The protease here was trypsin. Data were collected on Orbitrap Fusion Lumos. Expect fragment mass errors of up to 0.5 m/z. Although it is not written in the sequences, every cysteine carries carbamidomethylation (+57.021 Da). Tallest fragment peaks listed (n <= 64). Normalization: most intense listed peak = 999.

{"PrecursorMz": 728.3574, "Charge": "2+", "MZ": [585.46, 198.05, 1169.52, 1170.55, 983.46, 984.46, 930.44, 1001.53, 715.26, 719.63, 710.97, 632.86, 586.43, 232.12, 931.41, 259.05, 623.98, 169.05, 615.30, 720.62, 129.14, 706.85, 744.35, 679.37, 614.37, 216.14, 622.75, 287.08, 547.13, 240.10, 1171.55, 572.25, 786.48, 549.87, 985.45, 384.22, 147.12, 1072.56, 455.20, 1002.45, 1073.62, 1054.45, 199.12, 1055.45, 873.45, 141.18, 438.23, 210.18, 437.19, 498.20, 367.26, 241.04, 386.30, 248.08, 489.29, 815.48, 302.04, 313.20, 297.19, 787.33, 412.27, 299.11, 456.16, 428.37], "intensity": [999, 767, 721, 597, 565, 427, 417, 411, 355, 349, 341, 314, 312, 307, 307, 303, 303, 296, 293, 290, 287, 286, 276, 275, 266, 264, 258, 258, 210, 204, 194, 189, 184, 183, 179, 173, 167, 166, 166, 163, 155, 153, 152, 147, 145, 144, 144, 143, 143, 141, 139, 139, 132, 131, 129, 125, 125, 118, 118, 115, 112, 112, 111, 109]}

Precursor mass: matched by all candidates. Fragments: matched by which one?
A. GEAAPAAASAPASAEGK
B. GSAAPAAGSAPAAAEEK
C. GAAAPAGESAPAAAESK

Best fit: B

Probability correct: 0.99
Ions assigned: y1 = 147.12, y5 = 547.13, y7 = 715.26, y8 = 786.48, y9 = 873.45, y10 = 930.44, y11 = 1001.53, y12 = 1072.56, y13 = 1169.52, y13²⁺ = 585.46, b3 = 216.14, b4 = 287.08, b5 = 384.22, b6 = 455.20, y1-H2O = 129.14, y12-H2O = 1054.45, b3-H2O = 198.05, a7 = 498.20, a4 or y2-NH3 = 259.05, b6-H2O or y9²⁺ = 437.19, precursor-H2O²⁺ = 719.63, y8 iso1 = 787.33, y10 iso1 = 931.41, y11 iso1 = 1002.45, y13 iso1 = 1170.55